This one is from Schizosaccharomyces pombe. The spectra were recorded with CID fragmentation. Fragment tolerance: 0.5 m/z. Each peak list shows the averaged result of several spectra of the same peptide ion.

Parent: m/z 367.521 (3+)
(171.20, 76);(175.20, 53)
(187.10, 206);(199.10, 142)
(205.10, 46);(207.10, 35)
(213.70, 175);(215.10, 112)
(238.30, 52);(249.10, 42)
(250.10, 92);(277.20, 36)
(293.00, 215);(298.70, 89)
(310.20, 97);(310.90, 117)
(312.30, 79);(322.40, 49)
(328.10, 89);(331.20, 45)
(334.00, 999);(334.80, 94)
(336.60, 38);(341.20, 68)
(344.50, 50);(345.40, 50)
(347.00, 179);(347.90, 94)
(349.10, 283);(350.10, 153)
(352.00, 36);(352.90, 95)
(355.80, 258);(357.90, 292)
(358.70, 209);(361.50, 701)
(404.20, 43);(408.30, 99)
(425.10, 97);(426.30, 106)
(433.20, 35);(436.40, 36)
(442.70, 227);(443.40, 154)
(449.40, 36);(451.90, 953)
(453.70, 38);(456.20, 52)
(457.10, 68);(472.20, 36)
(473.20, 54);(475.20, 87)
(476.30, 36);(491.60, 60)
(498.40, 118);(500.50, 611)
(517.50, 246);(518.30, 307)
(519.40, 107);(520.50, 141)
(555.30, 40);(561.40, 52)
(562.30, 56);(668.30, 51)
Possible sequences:
  TPSFLENHR (confidence 0.99)
Explained intensity: 44%
Backbone bonds with an ion: 7 of 8
Residues the ladder does not order: S3-F4
Interpreted peaks:
171.20,a2
175.20,y1
199.10,b2
213.70,y3²⁺
312.30,y2
334.00,y8³⁺
361.50,parent-H2O³⁺
408.30,y6²⁺ or y3-H2O
426.30,y3
433.20,b4
451.90,y7²⁺
500.50,y8²⁺
555.30,y4
668.30,y5